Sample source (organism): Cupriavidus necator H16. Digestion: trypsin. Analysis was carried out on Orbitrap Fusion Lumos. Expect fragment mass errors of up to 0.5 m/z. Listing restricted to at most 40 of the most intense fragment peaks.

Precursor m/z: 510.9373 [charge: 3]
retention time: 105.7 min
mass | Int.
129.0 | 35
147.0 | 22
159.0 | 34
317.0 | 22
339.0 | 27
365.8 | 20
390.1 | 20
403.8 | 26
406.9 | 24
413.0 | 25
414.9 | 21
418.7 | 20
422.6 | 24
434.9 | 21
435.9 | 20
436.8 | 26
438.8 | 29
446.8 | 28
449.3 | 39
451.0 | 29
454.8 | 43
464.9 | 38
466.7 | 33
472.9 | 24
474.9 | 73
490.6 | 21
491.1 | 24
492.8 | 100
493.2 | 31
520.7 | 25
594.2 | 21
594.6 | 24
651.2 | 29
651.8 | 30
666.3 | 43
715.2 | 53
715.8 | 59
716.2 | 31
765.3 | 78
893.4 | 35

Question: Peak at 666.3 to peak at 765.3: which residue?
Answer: Taking the difference yields 99.0, in agreement with valine (V), residue mass 99.1.

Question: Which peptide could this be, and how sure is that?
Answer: TGANFFKVYDQLK (prob. 0.99)

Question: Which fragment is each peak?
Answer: y1 (147.0) | y5 (666.3) | y6 (765.3) | y7 (893.4) | y8^2+ (520.7) | y9^2+ (594.6) | y10^2+ (651.8) | y10^3+ (434.9) | y12^2+ (715.8) | b2 (159.0) | b5 (491.1) | y1-H2O (129.0)

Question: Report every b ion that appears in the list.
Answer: b2 and b5.

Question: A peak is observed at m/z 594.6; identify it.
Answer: The identity of the m/z 594.6 peak is y9^2+: the last 9 residues (FFKVYDQLK), charge 2+.

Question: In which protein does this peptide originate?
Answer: Elongation factor G (fusA, Q0K611), residues 147 to 159.